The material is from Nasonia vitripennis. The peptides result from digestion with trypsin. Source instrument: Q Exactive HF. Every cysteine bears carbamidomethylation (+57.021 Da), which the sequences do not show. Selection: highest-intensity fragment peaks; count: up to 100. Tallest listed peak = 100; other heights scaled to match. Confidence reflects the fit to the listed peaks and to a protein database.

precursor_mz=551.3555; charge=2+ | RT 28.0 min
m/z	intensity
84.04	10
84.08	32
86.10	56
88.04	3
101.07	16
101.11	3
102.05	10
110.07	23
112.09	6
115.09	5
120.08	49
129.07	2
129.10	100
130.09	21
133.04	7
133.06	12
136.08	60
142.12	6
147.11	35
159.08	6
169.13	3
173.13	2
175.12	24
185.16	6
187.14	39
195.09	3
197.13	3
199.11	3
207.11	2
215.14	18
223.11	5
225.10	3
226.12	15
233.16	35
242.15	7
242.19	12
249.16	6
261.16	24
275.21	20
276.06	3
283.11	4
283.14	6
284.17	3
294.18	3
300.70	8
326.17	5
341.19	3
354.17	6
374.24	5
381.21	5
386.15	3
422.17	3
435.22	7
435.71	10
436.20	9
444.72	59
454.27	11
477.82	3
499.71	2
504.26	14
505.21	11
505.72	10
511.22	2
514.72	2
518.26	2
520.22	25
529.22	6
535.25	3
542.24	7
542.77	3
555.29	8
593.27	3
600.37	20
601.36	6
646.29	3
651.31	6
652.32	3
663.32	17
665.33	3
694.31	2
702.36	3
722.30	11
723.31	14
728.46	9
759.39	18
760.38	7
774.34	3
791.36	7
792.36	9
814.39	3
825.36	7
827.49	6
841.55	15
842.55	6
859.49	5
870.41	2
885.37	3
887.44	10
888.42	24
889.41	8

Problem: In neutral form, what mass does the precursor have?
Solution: Neutral mass = 2 × (m/z − 1.00728) = 1100.696 Da.

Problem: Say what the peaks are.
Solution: y1 +K 147.11, y2 +K 275.21, y5 +PID 600.37, y7 +IK 841.55, y8²⁺ +I 477.82, b2 +FI 261.16, b3 +I 374.24, y1-H2O 129.10, y1-NH3 130.09, a2 233.16, int. PID 326.17, imm K-NH3 84.08, imm L/I 86.10, imm D 88.04, imm K 101.11, imm F 120.08

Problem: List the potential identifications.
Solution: FIIKPIDKK 99%

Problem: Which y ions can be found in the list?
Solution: y1, y2, y5, y7 and y8.